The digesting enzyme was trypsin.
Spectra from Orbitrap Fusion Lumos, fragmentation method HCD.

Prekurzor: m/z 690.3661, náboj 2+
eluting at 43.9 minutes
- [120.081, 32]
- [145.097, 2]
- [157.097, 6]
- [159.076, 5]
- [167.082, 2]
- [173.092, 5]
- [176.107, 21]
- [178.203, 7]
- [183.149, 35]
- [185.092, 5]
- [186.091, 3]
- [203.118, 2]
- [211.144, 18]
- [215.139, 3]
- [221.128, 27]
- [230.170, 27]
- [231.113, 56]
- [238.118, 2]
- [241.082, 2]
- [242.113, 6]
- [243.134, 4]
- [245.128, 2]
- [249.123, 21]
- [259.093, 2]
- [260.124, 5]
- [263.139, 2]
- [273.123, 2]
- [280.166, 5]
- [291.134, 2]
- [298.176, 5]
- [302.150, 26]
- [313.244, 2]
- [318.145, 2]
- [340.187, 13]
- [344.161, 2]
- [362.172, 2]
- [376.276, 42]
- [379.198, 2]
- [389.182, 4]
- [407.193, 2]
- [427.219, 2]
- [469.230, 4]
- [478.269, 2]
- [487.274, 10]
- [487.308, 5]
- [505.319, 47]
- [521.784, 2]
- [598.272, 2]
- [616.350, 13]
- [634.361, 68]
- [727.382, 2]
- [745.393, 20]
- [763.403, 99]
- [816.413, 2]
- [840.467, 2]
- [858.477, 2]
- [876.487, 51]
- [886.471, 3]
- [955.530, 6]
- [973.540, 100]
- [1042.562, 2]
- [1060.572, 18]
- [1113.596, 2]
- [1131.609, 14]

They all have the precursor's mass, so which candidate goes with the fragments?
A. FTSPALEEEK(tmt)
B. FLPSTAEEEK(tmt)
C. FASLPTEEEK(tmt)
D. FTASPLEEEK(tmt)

D

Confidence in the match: very strong
Peak labels: 120.081 imm. F | 145.097 TA-CO internal | 157.097 SP-CO internal | 159.076 AS internal | 167.082 SP-H2O internal | 173.092 TA internal | 183.149 PL-CO internal | 185.092 SP internal | 211.144 PL internal | 215.139 LE-CO internal | 221.128 a2 | 230.170 cleaved tag | 231.113 b2-H2O | 241.082 EE-H2O internal | 242.113 TAS-H2O internal | 243.134 LE internal | 249.123 b2 | 259.093 EE internal | 260.124 TAS internal | 280.166 SPL-H2O internal | 298.176 SPL internal | 302.150 b3-H2O | 340.187 PLE internal | 376.276 y1 | 379.198 a4 | 389.182 b4-H2O | 407.193 b4 | 427.219 SPLE internal | 469.230 PLEE internal | 478.269 y6-H2O^2+ | 487.274 y6^2+ | 487.308 y2-H2O | 505.319 y2 | 521.784 y7-H2O^2+ | 598.272 PLEEE internal | 616.350 y3-H2O | 634.361 y3 | 745.393 y4-H2O | 763.403 y4 | 858.477 y5-H2O | 876.487 y5 | 955.530 y6-H2O | 973.540 y6 | 1042.562 y7-H2O | 1060.572 y7 | 1113.596 y8-H2O | 1131.609 y8